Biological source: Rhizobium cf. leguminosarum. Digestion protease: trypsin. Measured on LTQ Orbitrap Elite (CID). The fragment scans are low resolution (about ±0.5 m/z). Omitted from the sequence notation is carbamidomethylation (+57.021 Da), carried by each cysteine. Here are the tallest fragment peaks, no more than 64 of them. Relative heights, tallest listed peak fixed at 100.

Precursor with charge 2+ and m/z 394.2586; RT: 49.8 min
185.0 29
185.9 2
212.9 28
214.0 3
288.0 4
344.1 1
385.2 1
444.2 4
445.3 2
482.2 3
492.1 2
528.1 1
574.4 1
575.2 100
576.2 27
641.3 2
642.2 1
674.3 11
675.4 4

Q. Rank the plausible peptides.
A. IVMAIIK
Match probability: 0.99

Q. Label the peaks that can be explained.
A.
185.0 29 a2
185.9 2 ?
212.9 28 b2
214.0 3 ?
288.0 4 y5(2+)
344.1 1 b3
385.2 1 ?
444.2 4 y4
445.3 2 y4 13C
482.2 3 ?
492.1 2 ?
528.1 1 ?
574.4 1 ?
575.2 100 y5
576.2 27 y5 13C
641.3 2 b6
642.2 1 b6 13C
674.3 11 y6
675.4 4 y6 13C

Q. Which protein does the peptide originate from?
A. Nitrogen regulatory protein P-II (BA011_18835, A0A1B1CCW9, Rhizobium leguminosarum), residues 7 to 13; it is shared, with other genes numbering 3.